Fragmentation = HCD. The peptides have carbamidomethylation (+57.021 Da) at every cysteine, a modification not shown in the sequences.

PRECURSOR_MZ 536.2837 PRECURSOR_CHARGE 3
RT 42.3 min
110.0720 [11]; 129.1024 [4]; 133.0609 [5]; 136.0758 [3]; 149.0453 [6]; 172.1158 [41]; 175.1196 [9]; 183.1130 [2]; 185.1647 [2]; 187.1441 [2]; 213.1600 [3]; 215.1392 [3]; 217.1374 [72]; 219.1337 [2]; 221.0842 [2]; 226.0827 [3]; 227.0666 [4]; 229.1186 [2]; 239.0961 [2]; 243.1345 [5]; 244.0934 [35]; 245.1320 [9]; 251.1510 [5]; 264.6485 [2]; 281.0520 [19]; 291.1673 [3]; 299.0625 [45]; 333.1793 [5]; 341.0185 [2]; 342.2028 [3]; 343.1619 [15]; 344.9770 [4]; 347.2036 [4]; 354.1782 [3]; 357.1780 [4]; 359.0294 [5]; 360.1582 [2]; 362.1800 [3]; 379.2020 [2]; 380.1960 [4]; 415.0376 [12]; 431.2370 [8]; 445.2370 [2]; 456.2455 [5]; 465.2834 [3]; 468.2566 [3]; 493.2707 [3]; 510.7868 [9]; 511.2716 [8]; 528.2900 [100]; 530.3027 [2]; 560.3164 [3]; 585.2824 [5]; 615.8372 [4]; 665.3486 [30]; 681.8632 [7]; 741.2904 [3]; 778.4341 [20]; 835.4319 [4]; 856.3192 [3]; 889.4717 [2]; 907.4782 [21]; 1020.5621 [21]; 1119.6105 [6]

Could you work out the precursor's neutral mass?
(m/z − 1.00728) × 3 = 1605.829 Da.

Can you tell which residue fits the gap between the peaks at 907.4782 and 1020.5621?
The distance between the peaks is 113.0839, which fits the residue mass of leucine or isoleucine (L/I), 113.0841.

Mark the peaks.
immonium H 110.0720, y(1) 175.1196, VL-CO internal 185.1647, VL internal 213.1600, LE-CO internal 215.1392, a(2) 217.1374, ID internal 229.1186, LE internal 243.1345, DQ internal 244.0934, b(2) 245.1320, LH internal 251.1510, y(5)^2 264.6485, y(6)^2 333.1793, VLE internal 342.2028, DQV internal 343.1619, PGAQ internal 354.1782, IDQ internal 357.1780, b(3) 360.1582, ELH-H2O internal 362.1800, ELH internal 380.1960, y(4) 431.2370, y(8)-H2O^2 445.2370, IDQV internal 456.2455, y(9)^2 510.7868, y(5) 528.2900, y(10)^2 560.3164, y(11)-NH3^2 615.8372, y(6) 665.3486, y(12)^2 681.8632, y(7) 778.4341, y(8)-H2O 889.4717, y(8) 907.4782, y(9) 1020.5621

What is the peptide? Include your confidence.
MIDQVLELHPGAQR
Confidence: 0.99
Next best: n/a